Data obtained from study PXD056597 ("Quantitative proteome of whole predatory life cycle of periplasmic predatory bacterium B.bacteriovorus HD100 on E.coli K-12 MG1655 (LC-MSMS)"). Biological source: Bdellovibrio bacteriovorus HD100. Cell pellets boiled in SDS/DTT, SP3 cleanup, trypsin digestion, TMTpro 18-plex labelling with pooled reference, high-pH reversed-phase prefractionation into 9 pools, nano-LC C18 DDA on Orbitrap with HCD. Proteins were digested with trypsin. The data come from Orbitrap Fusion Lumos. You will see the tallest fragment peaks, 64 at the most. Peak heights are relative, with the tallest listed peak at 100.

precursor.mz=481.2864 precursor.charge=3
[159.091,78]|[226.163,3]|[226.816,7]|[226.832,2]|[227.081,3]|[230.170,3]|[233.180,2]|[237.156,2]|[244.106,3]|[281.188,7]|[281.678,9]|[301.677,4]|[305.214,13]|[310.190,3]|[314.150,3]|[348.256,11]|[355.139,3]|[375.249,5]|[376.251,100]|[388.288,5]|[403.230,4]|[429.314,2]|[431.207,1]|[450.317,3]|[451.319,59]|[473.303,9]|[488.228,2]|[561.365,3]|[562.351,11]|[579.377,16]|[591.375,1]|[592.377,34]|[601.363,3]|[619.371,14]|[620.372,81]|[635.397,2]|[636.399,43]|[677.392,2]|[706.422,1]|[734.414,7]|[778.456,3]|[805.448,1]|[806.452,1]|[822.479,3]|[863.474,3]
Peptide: [+304.2071]-APFWGQK[+304.2071]
How sure: very strong
Mods: a TMTpro tag on the N-terminus and a TMTpro tag on K7; Chemical formula: C57[13C]14H106N12[15N]4O15; Theoretical neutral mass: 1440.8375 Da; Matched intensity: 88%; Cleavages seen: 6 of 6; Protein's organism: Bdellovibrio bacteriovorus; Neutral mass: 1440.837 Da; Residues whose order the peaks leave open: none
Peak identities:
  376.251 b1
  620.372 b3
  159.091 W immonium
  451.319 y1
  636.399 y3
  592.377 a3
  579.377 y2
  619.371 y3-NH3
  305.214 cleaved tag
  562.351 y2-NH3
  348.256 a1
  473.303 b2
  281.678 y2-NH3 2+
  403.230 y4-NH3 2+
  244.106 int WG
  310.190 y3-NH3 2+
  822.479 y4
  778.456 a4
  226.163 y1 2+
  561.365 y2-H2O
  863.474 b5
  488.228 int PFWG
  806.452 b4
  431.207 int PFW
  805.448 y4-NH3